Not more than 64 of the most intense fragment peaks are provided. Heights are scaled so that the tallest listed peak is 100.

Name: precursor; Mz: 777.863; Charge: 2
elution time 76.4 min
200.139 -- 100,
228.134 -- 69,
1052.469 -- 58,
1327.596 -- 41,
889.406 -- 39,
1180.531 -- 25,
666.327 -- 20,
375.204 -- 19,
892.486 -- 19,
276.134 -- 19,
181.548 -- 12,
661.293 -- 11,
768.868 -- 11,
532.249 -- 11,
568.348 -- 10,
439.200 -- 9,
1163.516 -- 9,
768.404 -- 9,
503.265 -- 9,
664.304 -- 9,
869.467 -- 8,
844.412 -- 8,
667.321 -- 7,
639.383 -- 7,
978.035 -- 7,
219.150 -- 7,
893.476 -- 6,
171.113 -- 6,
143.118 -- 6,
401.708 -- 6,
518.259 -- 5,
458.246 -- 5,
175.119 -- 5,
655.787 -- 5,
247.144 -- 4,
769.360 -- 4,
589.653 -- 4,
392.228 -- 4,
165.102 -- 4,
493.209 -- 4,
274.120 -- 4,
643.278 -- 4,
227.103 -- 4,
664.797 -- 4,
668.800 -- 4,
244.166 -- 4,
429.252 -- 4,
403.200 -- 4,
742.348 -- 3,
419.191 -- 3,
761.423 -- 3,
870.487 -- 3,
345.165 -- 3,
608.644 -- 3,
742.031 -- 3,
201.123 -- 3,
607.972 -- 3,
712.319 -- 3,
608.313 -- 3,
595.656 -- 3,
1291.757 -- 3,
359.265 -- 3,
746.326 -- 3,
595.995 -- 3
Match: [Carbamidomethyl]-AVFQYIDENQDR
Confidence: likely, 65%
Precursor neutral mass: 1553.711 Da
Interpreted peaks: 200.139 a2 | 228.134 b2 | 1052.469 y8 | 1327.596 y10 | 889.406 y7 | 1180.531 y9 | 666.327 b5 | 375.204 b3 | 276.134 int FQ | 661.293 y5 | 768.868 precursor-H2O++ | 532.249 y4 | 439.200 int FQY | 503.265 b4 | 664.304 y10++ | 219.150 int VF-CO | 175.119 y1 | 655.787 y10-NH3++ | 247.144 int VF | 769.360 precursor-NH3++ | 643.278 y5-H2O

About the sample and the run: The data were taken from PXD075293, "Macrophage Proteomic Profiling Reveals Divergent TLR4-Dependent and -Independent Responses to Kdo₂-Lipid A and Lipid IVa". Source species: Mus musculus. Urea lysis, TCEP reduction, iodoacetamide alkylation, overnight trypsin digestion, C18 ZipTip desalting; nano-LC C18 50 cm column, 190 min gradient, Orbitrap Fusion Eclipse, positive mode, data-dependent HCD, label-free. Experimental condition: strain: immortalized bone-marrow-derived macrophages (iBMDM); material: cells; genotype: wild type; treatment: Pam3CSK4 priming then transfected Kdo2-lipid A (double stimulation); time: 6 h priming then 24 h transfection. Enzyme: trypsin. Fragmentation by HCD.